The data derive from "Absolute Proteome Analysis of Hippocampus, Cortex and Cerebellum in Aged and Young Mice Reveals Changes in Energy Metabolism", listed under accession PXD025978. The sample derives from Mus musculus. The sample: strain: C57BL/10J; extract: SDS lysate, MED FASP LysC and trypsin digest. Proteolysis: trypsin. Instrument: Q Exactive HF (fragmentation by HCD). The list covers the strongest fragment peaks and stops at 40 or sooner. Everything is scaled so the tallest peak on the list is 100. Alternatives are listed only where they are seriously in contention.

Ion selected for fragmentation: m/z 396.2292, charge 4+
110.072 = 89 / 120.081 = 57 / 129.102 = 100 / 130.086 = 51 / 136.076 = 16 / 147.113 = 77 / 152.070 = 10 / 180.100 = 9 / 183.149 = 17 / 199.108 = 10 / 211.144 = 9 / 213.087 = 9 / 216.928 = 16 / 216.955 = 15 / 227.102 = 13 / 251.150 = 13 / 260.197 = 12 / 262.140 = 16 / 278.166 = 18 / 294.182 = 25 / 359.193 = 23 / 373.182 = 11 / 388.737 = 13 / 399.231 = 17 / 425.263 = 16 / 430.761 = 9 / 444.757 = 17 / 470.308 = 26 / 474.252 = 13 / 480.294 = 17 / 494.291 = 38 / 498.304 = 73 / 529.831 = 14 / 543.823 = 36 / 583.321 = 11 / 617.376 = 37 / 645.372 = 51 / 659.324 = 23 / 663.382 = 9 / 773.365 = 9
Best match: Q(deam)YRRAVLVVHPDK
Certainty: 85%
Precursor error: +5.7 ppm; Explained intensity: 48%; Backbone bonds with an ion: 6 of 12; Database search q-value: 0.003; Protein: Cyclin-G-associated kinase (Gak, Q99KY4); Protein positions: 1260-1272; Protein's organism: Mus musculus; Measured neutral mass: 1580.888 Da; Order not fixed by the main ion series: Q1-L7
Matched peaks: 110.072 -> immonium H | 129.102 -> y1-H2O | 130.086 -> y1-NH3 | 136.076 -> immonium Y | 147.113 -> y1 | 180.100 -> y3^2+ | 213.087 -> internal PD | 262.140 -> y2 | 359.193 -> y3 | 444.757 -> b7^2+ | 494.291 -> b8^2+ | 543.823 -> b9^2+ | 659.324 -> b5-NH3